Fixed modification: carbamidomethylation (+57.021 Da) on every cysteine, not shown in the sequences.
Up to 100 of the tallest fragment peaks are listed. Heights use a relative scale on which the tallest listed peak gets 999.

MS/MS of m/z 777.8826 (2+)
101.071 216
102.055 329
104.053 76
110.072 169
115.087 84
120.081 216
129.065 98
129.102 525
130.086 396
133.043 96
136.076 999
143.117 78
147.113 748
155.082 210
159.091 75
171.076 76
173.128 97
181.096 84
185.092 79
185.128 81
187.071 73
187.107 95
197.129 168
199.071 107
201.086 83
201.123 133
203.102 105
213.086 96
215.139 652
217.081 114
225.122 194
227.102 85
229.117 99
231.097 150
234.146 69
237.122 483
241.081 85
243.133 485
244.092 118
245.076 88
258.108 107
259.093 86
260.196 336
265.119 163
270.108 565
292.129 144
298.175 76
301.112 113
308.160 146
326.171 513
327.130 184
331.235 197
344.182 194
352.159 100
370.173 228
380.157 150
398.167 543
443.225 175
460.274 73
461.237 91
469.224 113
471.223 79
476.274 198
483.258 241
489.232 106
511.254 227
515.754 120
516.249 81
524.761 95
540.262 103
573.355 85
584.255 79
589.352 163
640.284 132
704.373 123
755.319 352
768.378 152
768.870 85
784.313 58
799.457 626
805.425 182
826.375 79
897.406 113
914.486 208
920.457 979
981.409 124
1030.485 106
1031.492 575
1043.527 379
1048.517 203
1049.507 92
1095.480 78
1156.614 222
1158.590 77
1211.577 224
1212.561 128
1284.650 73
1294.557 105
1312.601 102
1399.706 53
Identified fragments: {"y(1)": 147.113, "y(2)": 260.196, "y(4)": 476.274, "y(5)": 589.352, "y(6)": 704.373, "y(7)": 805.425, "y(8)": 920.457, "y(9)": 1048.517, "y(9)(2+)": 524.761, "y(10)": 1211.577, "y(11)": 1312.601, "b(2)": 243.133, "b(3)": 344.182, "y(1)-H2O": 129.102, "y(1)-NH3": 130.086, "y(9)-H2O": 1030.485, "y(9)-NH3": 1031.492, "y(9)-H2O(2+)": 515.754, "y(9)-NH3(2+)": 516.249, "b(2)-H2O": 225.122, "b(3)-H2O": 326.171, "b(4)-H2O": 489.232, "a(1)": 102.055, "a(2)": 215.139, "precursor-H2O(2+)": 768.870, "int. LS-CO": 173.128, "int. N(deam)T-H2O": 199.071, "int. LS": 201.123, "int. N(deam)T": 217.081, "int. DL": 229.117, "int. TY-CO": 237.122, "int. QN(deam)": 244.092, "int. TY": 265.119, "int. YQ": 292.129, "immonium Q": 101.071, "immonium Y": 136.076}
Candidate: ELTYQN(deam)TDLSEIK
Posterior probability: 99%
Alternative assignments: nothing close
Modifications: deamidation on N6 | Theoretical neutral mass: 1553.7461 Da | Precursor error: +2.9 ppm | Neutral mass: 1553.751 Da

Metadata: The sample was taken from Homo sapiens. Conditions of this sample: material: colorectal tissue, microdissected cells (FFPE); clinical group: adenoma. Proteolysis: trypsin. The fragments were produced by HCD.